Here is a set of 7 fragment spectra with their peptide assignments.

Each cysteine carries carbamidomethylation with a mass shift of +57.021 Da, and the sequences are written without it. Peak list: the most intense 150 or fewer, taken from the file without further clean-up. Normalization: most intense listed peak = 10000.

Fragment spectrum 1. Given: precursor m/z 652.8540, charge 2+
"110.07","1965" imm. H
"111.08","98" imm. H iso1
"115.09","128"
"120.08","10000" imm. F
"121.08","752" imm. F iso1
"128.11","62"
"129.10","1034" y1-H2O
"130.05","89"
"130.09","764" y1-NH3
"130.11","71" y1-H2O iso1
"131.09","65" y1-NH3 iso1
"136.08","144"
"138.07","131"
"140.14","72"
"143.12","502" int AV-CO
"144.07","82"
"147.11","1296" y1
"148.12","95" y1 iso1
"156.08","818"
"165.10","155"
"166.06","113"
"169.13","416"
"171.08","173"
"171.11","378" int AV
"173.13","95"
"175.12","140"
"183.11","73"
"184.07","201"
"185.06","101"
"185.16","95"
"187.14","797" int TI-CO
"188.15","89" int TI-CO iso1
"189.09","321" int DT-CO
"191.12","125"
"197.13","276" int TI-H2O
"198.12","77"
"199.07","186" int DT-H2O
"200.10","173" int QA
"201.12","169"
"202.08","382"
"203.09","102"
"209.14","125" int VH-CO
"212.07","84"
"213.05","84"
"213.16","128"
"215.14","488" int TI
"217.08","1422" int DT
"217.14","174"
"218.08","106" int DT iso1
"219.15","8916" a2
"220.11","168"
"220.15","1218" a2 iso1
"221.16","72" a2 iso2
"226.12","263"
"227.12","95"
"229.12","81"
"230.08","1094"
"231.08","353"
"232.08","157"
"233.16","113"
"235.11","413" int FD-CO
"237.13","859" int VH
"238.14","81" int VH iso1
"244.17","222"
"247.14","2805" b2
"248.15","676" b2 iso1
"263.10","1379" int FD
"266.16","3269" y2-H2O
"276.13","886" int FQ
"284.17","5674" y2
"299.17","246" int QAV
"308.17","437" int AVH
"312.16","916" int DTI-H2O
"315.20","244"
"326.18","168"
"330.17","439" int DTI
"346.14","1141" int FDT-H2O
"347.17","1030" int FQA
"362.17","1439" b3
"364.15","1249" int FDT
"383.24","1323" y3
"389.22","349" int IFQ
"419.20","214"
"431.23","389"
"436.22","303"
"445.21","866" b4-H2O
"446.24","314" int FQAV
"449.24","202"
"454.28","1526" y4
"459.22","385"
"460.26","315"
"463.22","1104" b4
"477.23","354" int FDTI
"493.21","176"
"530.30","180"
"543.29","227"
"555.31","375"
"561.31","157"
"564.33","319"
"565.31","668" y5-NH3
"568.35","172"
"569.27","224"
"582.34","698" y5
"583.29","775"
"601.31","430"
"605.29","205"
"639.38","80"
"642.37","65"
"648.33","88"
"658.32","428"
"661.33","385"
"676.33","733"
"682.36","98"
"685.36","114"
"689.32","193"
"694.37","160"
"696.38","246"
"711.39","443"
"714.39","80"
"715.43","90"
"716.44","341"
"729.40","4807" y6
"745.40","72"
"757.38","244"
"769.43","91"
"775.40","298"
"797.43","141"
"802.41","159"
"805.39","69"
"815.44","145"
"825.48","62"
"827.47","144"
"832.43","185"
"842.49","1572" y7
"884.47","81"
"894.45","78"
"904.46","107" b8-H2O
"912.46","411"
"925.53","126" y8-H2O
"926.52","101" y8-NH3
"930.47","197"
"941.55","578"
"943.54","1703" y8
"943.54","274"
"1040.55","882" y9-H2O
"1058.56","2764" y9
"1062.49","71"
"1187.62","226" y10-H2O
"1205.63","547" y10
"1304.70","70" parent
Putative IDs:
1. VFDTIFQAVHK	99%

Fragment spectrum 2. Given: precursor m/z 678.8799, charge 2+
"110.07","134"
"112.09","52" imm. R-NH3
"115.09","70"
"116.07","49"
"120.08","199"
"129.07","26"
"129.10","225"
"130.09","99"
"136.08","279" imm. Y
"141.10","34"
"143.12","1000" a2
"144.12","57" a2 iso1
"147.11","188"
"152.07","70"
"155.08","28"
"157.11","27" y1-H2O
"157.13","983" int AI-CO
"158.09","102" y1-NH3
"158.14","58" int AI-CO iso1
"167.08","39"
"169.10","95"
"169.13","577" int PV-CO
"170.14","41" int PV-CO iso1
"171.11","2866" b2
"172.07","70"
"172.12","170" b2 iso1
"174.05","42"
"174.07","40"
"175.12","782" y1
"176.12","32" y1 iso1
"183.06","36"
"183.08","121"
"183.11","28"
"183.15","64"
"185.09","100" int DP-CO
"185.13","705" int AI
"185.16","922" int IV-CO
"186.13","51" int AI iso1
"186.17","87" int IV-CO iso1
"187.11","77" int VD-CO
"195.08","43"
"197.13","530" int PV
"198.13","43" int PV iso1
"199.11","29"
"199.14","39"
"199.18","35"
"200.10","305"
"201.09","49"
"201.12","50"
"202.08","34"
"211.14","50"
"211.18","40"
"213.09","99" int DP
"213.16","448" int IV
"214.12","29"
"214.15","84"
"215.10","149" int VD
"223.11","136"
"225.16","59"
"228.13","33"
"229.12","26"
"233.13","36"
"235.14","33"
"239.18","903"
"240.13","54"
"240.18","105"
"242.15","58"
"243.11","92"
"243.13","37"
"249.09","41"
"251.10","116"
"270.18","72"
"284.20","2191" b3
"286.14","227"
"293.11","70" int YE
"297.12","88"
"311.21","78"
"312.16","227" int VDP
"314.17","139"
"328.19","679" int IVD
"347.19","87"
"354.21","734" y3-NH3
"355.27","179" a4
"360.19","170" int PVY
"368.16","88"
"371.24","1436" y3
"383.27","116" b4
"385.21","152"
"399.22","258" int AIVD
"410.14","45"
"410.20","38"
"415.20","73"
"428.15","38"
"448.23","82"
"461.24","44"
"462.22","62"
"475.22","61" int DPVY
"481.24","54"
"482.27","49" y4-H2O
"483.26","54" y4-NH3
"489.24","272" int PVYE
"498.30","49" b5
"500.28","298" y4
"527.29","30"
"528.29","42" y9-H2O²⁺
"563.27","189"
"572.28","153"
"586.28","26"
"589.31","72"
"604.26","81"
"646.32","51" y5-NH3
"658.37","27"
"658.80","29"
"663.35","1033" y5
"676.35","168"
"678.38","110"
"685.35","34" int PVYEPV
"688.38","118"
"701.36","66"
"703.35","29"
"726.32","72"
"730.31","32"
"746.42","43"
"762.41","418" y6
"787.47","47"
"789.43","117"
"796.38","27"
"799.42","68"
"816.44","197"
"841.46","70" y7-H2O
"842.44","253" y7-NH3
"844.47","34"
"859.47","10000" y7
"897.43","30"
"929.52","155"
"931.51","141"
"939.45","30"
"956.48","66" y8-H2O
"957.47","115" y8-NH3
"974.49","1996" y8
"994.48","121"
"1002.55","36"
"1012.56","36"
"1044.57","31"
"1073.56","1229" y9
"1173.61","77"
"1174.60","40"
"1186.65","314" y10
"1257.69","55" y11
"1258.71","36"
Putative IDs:
1. VAIVDPVYEPVR	99%

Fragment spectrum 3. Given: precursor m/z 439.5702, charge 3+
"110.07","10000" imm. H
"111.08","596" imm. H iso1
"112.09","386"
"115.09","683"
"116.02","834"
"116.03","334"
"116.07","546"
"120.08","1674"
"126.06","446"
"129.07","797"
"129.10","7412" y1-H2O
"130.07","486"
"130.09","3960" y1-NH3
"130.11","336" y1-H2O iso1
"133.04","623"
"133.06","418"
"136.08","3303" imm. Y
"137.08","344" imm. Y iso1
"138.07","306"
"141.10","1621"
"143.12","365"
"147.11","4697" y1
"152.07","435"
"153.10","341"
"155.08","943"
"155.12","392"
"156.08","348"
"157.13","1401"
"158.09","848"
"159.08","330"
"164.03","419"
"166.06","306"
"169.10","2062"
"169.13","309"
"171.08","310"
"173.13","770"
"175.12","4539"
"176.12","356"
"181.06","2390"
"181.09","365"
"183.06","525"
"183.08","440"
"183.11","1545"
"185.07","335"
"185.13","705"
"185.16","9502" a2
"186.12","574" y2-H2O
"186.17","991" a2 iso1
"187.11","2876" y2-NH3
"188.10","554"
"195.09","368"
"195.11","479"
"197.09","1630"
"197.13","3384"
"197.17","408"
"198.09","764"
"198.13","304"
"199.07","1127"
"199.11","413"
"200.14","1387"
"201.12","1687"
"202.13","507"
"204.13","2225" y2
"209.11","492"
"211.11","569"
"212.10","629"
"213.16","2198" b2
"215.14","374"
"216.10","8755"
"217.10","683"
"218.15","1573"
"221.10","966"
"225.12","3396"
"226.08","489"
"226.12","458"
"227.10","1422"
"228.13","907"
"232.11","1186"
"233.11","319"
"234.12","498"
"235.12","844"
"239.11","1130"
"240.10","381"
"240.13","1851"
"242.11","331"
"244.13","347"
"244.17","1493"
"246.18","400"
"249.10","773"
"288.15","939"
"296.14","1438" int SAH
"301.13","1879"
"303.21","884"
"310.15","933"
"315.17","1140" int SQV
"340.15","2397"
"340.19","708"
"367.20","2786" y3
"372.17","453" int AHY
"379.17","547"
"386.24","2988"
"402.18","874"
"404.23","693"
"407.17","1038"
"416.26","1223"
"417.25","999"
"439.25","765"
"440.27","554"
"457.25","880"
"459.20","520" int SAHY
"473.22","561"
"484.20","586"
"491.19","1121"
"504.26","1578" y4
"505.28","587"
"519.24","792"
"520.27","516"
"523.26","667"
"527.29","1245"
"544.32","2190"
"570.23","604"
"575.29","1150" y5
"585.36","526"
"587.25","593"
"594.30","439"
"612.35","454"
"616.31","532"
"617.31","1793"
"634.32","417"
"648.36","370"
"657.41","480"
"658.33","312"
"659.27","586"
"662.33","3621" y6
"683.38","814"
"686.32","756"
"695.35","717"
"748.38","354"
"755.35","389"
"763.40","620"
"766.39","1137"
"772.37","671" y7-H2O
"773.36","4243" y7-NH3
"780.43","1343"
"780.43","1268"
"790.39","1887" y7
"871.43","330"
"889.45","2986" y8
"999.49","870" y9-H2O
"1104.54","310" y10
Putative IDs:
1. VLSQVQSAHYGK	99%

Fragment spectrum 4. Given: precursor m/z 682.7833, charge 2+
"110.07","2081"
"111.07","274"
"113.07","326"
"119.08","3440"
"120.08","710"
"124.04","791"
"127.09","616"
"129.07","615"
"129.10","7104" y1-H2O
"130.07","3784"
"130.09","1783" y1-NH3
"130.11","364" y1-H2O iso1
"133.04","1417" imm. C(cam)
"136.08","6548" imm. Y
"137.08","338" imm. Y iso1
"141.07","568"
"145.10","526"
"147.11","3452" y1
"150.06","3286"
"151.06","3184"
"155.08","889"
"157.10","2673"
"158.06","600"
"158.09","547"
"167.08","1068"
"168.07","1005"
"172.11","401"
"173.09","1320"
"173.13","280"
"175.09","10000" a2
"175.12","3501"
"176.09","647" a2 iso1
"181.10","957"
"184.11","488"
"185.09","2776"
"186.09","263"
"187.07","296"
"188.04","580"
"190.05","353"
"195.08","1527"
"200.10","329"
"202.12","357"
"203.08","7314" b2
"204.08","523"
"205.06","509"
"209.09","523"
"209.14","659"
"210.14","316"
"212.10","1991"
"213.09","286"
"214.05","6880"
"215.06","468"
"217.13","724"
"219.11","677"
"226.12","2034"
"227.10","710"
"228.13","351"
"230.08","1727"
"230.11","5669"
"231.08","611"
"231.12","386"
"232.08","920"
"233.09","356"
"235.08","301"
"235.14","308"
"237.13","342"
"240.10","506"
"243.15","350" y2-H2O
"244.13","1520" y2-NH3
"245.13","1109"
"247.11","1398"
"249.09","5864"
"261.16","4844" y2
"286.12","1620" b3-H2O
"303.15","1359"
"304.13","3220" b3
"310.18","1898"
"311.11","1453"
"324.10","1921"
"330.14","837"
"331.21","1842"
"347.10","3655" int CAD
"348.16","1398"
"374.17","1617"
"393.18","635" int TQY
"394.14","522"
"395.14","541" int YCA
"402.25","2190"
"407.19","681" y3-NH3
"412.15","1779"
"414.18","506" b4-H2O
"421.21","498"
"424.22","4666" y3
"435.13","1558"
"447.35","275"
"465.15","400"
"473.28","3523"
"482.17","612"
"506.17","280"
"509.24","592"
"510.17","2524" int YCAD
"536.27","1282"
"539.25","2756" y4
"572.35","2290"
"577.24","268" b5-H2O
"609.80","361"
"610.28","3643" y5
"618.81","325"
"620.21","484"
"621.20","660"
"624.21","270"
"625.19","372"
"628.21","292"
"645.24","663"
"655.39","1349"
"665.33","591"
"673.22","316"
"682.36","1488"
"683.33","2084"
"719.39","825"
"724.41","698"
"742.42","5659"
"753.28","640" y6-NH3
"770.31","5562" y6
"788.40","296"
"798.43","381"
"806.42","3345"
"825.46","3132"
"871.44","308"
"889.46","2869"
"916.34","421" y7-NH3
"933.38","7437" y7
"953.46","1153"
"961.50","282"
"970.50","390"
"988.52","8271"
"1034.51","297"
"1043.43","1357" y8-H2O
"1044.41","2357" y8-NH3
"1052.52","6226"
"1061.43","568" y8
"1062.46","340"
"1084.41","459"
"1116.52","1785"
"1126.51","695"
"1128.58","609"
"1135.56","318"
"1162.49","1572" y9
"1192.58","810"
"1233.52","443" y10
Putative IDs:
1. MATQYCADYNK	99%

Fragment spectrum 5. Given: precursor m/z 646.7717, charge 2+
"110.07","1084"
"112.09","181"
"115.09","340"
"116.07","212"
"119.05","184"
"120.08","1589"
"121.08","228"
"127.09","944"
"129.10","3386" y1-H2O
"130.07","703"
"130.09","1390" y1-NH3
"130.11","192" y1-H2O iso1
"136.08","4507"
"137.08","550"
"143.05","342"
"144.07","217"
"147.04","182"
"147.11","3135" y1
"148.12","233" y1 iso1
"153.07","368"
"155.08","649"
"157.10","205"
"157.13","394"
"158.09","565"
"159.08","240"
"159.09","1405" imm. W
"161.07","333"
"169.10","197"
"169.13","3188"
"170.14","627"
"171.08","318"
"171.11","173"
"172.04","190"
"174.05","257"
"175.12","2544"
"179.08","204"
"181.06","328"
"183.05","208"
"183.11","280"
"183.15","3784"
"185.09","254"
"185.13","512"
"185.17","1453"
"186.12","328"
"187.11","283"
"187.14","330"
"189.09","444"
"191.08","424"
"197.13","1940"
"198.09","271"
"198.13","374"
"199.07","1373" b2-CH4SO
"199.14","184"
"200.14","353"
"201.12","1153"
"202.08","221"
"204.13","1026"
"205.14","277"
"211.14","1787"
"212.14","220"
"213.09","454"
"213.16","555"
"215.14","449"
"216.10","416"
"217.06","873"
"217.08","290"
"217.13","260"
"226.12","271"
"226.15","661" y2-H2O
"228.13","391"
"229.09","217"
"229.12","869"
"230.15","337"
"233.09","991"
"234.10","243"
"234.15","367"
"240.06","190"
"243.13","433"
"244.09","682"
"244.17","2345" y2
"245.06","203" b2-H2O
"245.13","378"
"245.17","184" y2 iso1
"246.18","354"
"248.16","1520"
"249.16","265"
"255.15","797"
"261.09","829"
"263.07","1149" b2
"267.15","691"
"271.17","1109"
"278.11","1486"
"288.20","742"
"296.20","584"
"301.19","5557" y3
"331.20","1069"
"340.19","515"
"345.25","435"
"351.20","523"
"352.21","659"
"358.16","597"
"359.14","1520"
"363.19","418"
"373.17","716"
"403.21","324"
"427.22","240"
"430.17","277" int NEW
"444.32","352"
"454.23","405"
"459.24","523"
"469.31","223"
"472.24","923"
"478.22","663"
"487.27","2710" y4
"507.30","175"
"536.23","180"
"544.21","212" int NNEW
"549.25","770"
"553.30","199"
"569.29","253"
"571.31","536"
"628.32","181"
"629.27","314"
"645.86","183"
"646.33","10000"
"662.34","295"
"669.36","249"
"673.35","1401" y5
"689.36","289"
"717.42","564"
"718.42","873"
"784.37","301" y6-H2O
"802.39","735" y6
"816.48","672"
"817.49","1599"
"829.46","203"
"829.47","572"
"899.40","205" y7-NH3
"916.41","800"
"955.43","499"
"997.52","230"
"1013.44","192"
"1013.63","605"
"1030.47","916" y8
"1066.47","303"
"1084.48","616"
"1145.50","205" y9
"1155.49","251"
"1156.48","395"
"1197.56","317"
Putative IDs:
1. M[Oxidation]DNNEWWGPK	99%

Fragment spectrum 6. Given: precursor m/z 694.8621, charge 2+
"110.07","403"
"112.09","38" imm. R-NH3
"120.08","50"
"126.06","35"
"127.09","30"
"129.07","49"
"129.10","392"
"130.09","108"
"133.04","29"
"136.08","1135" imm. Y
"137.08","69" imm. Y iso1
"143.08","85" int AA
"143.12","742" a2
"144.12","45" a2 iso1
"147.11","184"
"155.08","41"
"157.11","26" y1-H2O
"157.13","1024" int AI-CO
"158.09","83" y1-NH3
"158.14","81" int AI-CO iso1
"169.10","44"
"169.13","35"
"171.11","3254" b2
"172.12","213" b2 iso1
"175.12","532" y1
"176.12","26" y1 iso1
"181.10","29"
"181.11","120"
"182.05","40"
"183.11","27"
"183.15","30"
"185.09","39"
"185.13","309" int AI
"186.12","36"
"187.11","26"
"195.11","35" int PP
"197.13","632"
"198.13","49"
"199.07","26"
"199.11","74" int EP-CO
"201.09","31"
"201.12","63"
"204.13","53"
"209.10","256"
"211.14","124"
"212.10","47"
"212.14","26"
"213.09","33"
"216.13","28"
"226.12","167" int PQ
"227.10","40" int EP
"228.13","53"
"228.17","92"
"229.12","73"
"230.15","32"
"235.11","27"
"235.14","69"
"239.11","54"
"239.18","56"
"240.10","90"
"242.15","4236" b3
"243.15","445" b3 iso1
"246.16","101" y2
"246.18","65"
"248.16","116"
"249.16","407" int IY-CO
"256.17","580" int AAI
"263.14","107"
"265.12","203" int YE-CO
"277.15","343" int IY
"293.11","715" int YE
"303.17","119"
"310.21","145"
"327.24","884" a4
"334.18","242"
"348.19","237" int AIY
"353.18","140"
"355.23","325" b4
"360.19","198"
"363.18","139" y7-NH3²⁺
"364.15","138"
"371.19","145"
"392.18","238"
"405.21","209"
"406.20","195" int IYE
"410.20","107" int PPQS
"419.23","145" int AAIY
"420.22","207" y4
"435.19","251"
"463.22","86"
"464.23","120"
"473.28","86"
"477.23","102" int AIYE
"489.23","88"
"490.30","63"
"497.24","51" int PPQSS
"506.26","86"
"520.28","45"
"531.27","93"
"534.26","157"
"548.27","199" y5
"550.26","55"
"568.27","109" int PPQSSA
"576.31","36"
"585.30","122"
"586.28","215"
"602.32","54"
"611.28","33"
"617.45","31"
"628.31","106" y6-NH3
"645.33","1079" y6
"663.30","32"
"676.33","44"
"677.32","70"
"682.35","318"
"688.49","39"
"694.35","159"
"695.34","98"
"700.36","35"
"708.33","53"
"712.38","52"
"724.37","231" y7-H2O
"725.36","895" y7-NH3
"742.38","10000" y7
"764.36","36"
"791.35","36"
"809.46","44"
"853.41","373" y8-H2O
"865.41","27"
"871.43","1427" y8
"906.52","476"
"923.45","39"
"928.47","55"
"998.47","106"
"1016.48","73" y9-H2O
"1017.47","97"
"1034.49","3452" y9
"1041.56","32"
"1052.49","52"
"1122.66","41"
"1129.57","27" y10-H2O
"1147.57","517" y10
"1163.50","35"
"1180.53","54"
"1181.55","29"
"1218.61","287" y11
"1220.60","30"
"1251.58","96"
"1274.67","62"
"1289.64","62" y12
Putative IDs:
1. VAAIYEPPQSSAR	99%

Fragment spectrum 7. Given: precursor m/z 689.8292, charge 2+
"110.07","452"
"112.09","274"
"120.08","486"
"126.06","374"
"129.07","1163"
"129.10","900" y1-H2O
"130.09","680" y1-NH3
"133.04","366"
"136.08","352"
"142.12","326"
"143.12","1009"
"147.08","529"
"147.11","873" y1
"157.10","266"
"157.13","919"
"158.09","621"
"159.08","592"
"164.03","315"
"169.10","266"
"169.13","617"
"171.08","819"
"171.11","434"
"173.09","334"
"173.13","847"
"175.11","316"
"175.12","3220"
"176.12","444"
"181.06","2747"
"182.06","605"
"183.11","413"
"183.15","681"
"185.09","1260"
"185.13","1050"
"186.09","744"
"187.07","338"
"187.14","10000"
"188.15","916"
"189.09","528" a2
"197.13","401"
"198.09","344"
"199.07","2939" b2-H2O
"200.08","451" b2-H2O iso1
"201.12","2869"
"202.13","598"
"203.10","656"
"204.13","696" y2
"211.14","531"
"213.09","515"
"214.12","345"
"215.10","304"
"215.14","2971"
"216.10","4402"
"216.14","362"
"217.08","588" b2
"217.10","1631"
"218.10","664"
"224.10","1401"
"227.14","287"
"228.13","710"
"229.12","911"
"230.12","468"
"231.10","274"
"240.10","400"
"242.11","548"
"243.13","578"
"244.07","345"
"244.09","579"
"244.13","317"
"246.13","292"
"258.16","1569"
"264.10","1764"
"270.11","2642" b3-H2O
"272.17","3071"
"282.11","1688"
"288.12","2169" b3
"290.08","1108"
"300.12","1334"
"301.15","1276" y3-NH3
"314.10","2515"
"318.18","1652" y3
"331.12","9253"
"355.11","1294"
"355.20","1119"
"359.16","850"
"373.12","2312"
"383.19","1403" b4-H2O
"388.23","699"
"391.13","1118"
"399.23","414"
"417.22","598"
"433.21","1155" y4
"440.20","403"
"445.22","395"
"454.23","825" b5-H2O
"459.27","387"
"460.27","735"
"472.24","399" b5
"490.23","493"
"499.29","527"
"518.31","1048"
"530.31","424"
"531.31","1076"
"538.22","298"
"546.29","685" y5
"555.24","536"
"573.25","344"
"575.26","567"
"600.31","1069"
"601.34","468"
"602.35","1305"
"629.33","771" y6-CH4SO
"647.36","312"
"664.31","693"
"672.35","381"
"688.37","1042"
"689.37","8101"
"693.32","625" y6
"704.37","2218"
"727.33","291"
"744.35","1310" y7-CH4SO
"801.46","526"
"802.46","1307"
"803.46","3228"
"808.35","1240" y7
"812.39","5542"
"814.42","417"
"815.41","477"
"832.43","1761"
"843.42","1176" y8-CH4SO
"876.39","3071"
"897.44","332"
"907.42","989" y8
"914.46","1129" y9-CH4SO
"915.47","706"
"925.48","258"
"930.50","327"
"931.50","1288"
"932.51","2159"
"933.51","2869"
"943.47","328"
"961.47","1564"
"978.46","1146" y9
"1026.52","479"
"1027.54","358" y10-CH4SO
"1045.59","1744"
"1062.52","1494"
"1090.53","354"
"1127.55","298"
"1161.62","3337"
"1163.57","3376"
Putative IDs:
1. ESALAVDM[Oxidation]LDNGK	90%

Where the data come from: Species listed for the study: Spodoptera frugiperda and Trichoplusia ni. Cleaved with trypsin. Processing: isotope clusters collapsed and converted to charge 1; other peaks left as measured.